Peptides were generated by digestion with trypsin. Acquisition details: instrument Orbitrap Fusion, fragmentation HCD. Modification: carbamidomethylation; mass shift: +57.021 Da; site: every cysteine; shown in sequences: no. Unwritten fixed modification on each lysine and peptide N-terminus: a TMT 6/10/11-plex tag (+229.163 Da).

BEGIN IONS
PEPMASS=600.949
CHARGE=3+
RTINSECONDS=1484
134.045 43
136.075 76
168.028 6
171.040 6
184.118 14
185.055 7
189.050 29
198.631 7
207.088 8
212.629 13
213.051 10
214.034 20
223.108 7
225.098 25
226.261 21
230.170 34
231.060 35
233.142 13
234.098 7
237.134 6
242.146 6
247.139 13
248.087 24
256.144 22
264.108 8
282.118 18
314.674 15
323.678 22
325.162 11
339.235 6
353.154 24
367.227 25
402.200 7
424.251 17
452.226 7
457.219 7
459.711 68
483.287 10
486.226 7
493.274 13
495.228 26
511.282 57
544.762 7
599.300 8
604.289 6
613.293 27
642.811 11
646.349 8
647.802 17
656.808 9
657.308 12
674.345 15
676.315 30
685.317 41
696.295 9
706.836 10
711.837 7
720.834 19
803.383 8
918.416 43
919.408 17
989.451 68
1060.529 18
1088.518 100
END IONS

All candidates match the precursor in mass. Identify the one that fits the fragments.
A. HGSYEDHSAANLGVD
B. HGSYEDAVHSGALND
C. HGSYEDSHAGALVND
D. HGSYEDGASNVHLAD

B. Tally of matched b and y ions: 12 for A, 21 for B, 13 for C and 12 for D.

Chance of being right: 0.99
Peak labels: y1 +D (134.045), y2 +N (248.087), b1 +H (367.227), b1(2+) (184.118), b2 +G (424.251), b2(2+) (212.629), b3 +S (511.282), b3(2+) (256.144), b4 +Y (674.345), b5 +E (803.383), b5(2+) (402.200), b6 +D (918.416), b6(2+) (459.711), b7 +A (989.451), b7(2+) (495.228), b8 +V (1088.518), b8(2+) (544.762), b9(2+) +H (613.293), b10(2+) +S (656.808), b11(2+) +G (685.317), b12(2+) +A (720.834), y2-17 (231.060), y7-17 (696.295), b3-18 (493.274), b3-18(2+) (247.139), b7-18(2+) (486.226), b9-18(2+) (604.289), b10-18(2+) (647.802), b11-18(2+) (676.315), b12-18(2+) (711.837), a1 (339.235), a3 (483.287), a4 (646.349), a8 (1060.529), HS-18 internal (207.088), HS internal (225.098), VH internal (237.134), HSG-18 internal (264.108), HSG internal (282.118), HSGA internal (353.154), immonium Y (136.075), whole tag (230.170), b10(2+)+i (657.308)